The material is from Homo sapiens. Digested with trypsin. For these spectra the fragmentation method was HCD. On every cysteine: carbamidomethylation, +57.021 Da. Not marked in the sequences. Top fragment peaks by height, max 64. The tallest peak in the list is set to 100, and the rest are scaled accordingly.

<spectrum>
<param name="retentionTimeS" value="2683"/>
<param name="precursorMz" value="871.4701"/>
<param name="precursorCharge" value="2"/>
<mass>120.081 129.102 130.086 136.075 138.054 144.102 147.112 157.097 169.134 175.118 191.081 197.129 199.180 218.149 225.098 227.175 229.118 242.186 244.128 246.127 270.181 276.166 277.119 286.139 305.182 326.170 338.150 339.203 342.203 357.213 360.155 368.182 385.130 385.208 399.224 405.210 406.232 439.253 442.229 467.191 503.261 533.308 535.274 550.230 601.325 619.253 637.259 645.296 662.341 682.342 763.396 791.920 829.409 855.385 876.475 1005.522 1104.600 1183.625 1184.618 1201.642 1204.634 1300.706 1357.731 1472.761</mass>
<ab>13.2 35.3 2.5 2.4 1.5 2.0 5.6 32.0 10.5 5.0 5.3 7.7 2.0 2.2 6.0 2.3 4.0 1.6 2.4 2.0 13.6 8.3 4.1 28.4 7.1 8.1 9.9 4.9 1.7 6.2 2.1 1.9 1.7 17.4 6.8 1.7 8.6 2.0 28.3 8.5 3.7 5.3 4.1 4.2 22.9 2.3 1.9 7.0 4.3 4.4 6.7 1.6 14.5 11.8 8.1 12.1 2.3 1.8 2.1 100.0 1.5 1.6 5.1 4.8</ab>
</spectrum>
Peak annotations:
y1 +R: 175.118
y2 +T: 276.166
y3 +E: 405.210
y4 +K: 533.308
y5 +E: 662.341
y6 +T: 763.396
y7 +I: 876.475
y8 +E: 1005.522
y8++: 503.261
y10 +PV: 1201.642
y10++: 601.325
y11 +V: 1300.706
y12 +G: 1357.731
y13 +D: 1472.761
b1 +(+43.01)-I: 157.097
b2 +I: 270.181
b3 +D: 385.208
b4 +G: 442.229
y10-H2O: 1183.625
y10-NH3: 1184.618
a1: 129.102
a2: 242.186
a3: 357.213
int. VP-CO: 169.134
int. VP: 197.129
int. ID: 229.118
int. IDG: 286.139
int. PVE: 326.170
int. VEI: 342.203
int. PVEI: 439.253
Sequences that fit: {"(+43.01)-IIDGVPVEITEKETR": 0.99}
Modified residues: carbamylation on the N-terminus; Formula: C75H128N20O27; Calculated monoisotopic mass: 1740.9258 Da; Explained intensity: 71%; Source protein: Periostin (POSTN, Q15063); Taxon: Homo sapiens; Neutral mass: 1740.926 Da